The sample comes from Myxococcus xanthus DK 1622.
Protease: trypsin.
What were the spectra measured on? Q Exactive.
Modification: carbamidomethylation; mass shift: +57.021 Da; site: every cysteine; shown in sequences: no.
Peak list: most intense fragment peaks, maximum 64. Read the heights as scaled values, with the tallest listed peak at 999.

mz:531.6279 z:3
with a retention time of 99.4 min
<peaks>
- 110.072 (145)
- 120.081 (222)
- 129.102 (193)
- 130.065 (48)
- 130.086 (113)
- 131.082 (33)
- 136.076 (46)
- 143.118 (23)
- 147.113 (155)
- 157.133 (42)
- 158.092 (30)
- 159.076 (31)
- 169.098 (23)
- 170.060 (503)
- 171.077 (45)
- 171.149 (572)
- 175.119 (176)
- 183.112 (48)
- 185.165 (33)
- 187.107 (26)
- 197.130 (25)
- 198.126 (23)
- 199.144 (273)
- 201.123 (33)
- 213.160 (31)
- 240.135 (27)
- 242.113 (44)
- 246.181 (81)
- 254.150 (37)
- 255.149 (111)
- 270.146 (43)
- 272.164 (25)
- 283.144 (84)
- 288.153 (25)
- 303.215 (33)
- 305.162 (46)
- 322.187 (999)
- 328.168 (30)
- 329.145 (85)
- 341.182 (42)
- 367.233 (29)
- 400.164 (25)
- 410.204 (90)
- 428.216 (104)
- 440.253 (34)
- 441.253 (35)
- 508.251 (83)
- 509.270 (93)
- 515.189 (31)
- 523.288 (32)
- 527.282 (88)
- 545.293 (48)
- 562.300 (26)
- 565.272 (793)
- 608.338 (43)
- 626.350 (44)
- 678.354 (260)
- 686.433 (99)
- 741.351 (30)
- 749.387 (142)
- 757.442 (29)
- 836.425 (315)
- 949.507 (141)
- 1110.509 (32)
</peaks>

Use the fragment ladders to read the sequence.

The 3+ precursor ion, m/z 531.6279, has neutral mass 1591.862 Da.

From the C-terminus, the y series, with water plus one proton (19.018) as its origin:
y1 175.119: +156.101 = R
y2 322.187: +147.068 = F
y? 508.251: +186.064 = a gap that may be W, or A + D, or E + G (this step gives no order)
y? 565.272: +57.021 = G
y? 678.354: +113.082 = L/I
y? 749.387: +71.033 = A
y? 836.425: +87.038 = S
y? 949.507: +113.082 = L/I
From the last y ion to the intact peptide (MH+): 643.36 = a gap of unknown composition

With a proton (1.007) as the starting point, the b ladder from the N-terminus reads:
b2 199.144: +198.137 = perhaps V + V
b? 545.293: +346.149 = a gap of unknown composition
b? 757.442: +212.149 = a gap that may be L/I + V (this step gives no order)

Between the cleavages of b 545.293 and y 949.507, by the precursor mass: 99.08 = V

The steps fix <198.137><346.149>VLSALG<186.064>FR, where a mass stands for residues that they leave open. L stands for leucine or isoleucine, which have the same mass.

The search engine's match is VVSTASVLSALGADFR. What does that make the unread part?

198.137: VV, 198.137 by calculation
346.149: STAS, 346.149 by calculation
186.064: AD, 186.064 by calculation
Whole peptide: calculated 1591.857 Da, measured 1591.862.

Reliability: confident, 99%
Fragment ions: immonium F = 120.08; internal AS-CO = 131.08; y1-NH3 = 158.09; internal AS = 159.08; internal VS-H2O = 169.10; a2 = 171.15; y1 = 175.12; internal LS-H2O = 183.11; internal VL-CO = 185.17; internal VS = 187.11; b2 = 199.14; internal LS = 201.12; internal VL = 213.16; internal VST-H2O = 270.15; y5^2+ = 283.14; internal VST = 288.15; y2-NH3 = 305.16; y2 = 322.19; y8-NH3^2+ = 410.20; b5-H2O = 440.25; y4 = 508.25; b6-H2O = 527.28; b6 = 545.29; y5 = 565.27; b7-H2O = 626.35; y6 = 678.35; y7 = 749.39; b8 = 757.44; y8 = 836.43; y9 = 949.51